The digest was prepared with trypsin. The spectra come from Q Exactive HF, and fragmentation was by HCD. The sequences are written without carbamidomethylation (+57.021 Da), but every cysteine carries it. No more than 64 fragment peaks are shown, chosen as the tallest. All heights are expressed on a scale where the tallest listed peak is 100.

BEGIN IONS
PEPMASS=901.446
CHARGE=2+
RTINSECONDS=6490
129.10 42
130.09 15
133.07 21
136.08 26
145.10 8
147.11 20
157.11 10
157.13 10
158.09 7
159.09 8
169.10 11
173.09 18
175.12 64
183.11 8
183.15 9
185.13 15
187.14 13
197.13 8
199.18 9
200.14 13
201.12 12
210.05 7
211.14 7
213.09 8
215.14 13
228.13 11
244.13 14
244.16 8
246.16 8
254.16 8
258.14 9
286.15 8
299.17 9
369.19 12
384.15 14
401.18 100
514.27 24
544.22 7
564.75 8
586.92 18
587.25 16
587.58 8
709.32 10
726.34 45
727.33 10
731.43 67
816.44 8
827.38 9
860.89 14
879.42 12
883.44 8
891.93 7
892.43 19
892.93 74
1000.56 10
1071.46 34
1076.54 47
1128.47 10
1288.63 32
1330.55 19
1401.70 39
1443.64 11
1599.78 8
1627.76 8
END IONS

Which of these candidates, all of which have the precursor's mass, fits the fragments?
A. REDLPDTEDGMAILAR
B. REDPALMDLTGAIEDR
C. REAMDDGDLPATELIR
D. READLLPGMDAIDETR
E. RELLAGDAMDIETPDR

Candidate A: REDLPDTEDGMAILAR.

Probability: 99%
Assignments: y1-H2O = 157.11, internal AI-CO = 157.13, y1-NH3 = 158.09, y1 = 175.12, internal LP-CO = 183.15, internal AI = 185.13, internal LP = 211.14, internal PD = 213.09, y2 = 246.16, b2 = 286.15, b3-NH3 = 384.15, b3 = 401.18, b4 = 514.27, b10++ = 564.75, b6-NH3 = 709.32, b6 = 726.34, y7 = 731.43, b7 = 827.38, precursor-H2O++ = 892.43, precursor-NH3++ = 892.93, b9 = 1071.46, y10 = 1076.54, b10 = 1128.47, y12 = 1288.63, b12 = 1330.55, y13 = 1401.70, b13 = 1443.64, a15 = 1599.78, b15 = 1627.76